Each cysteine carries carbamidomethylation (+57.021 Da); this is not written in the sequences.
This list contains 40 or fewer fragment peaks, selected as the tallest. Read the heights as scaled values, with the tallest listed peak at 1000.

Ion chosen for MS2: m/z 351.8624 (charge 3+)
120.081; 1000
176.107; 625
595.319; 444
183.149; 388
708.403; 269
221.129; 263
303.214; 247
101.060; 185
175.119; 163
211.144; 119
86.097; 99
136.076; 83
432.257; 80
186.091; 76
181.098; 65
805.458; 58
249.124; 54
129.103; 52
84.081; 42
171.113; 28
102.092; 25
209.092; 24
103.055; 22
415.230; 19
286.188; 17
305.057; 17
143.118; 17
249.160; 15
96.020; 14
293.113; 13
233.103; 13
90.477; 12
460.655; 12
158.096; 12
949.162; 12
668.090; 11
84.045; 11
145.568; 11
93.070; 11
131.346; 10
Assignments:
175.119,y1+
303.214,y2+
432.257,y3+
595.319,y4+
708.403,y5+
805.458,y6+
249.124,b2+
286.188,y2-NH3+
415.230,y3-NH3+
221.129,a2+
183.149,PL-CO internal
211.144,PL internal
293.113,YE internal
84.045,imm E-H2O
84.081,imm K-NH3
86.097,imm L/I
120.081,imm F
136.076,imm Y
Proposed sequence: FTPLYEKR [0.99]
Modifications: none
Calculated monoisotopic mass: 1052.5655 Da
Precursor mass error: -0.1 ppm
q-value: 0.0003
Neutral mass: 1052.565 Da
Residues the ladder does not order: F1-T2

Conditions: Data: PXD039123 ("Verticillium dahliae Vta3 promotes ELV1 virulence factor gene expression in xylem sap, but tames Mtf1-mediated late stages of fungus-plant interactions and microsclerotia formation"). Species: Verticillium dahliae JR2. Protein digestion was performed with trypsin. Data acquired on Q Exactive HF. The software merged each recognised isotope cluster into one peak at charge 1.